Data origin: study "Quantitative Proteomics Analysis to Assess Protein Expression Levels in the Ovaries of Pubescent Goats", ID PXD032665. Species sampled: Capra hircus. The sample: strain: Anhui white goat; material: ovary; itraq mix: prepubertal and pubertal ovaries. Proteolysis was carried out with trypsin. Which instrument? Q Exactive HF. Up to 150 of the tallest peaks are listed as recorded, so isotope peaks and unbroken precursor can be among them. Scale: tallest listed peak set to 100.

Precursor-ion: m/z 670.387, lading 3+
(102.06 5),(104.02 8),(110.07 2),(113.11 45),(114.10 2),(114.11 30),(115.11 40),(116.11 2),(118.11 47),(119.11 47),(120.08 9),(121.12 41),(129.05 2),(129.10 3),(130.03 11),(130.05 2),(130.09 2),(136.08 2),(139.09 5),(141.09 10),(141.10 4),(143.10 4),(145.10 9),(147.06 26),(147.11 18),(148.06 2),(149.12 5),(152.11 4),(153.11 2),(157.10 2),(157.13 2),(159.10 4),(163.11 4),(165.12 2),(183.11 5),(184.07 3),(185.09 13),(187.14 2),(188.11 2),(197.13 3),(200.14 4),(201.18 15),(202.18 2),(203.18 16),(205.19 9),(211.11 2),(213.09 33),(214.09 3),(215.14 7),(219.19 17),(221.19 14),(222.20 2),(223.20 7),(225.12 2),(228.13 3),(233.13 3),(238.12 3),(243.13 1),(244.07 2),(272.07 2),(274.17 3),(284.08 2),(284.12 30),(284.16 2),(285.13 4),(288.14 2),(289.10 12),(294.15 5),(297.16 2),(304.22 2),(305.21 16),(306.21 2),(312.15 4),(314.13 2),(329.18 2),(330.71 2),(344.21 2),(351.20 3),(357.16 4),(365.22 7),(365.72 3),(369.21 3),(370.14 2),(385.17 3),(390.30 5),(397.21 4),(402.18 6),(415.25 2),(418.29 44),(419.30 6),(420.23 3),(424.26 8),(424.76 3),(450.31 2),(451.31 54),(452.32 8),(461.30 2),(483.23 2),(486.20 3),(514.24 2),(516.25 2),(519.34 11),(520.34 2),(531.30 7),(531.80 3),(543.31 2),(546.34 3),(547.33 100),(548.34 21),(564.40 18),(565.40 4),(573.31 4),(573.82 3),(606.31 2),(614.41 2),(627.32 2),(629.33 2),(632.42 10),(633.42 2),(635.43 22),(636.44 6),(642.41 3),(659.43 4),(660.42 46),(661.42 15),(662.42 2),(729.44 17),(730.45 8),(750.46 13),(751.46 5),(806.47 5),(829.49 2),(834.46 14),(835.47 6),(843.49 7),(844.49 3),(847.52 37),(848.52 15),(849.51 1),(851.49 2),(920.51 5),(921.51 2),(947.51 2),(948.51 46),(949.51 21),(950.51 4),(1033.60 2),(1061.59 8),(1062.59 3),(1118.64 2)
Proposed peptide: [iTRAQ8plex]-LEIC[Propionamide]NLTPDALK[iTRAQ8plex]
Confidence: 90%
Mods: an iTRAQ 8-plex tag on the N-terminus, propionamide on C4 and an iTRAQ 8-plex tag on K12 | Molecular formula: C75[13C]14H153N21[15N]2O26S | Calculated mass: 2008.1488 Da | Bonds covered: 11 of 11 | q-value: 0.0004
Fragment assignments: E immonium = 102.06, tag reporter = 113.11, tag reporter = 114.11, tag reporter = 115.11, tag reporter = 116.11, tag reporter = 118.11, tag reporter = 119.11, tag reporter = 121.12, int(PD-CO) = 185.09, int(NL-CO) = 200.14, int(PD) = 213.09, int(PD) M+1 = 214.09, int(EI-H2O) = 225.12, int(NL) = 228.13, int(EI) = 243.13, int(PDA) = 284.12, int(PDA) M+1 = 285.13, int(IC[Propionamide]) = 288.14, int(C[Propionamide]N) = 289.10, tag ion = 305.21, tag ion M+1 = 306.21, int(TPD) = 314.13, int(NLT) = 329.18, int(TPDA) = 385.17, a1 = 390.30, int(PDAL) = 397.21, int(IC[Propionamide]N) = 402.18, b1 = 418.29, b1 M+1 = 419.30, y5²⁺ = 424.26, y5²⁺ M+1 = 424.76, y1 = 451.31, y1 M+1 = 452.32, a2 = 519.34, b2 = 547.33, b2 M+1 = 548.34, y2 = 564.40, y2 M+1 = 565.40, a3 = 632.42, a3 M+1 = 633.42, y3 = 635.43, y3 M+1 = 636.44, b3-H2O = 642.41, b3 = 660.42, b3 M+1 = 661.42, b3 M+2 = 662.42, y4 = 750.46, y4 M+1 = 751.46, a4 = 806.47, y5-H2O = 829.49, b4 = 834.46, b4 M+1 = 835.47, y5 = 847.52, y5 M+1 = 848.52, y5 M+2 = 849.51, a5 = 920.51, a5 M+1 = 921.51, b5 = 948.51, b5 M+1 = 949.51, b5 M+2 = 950.51, a6 = 1033.60, b6 = 1061.59, b6 M+1 = 1062.59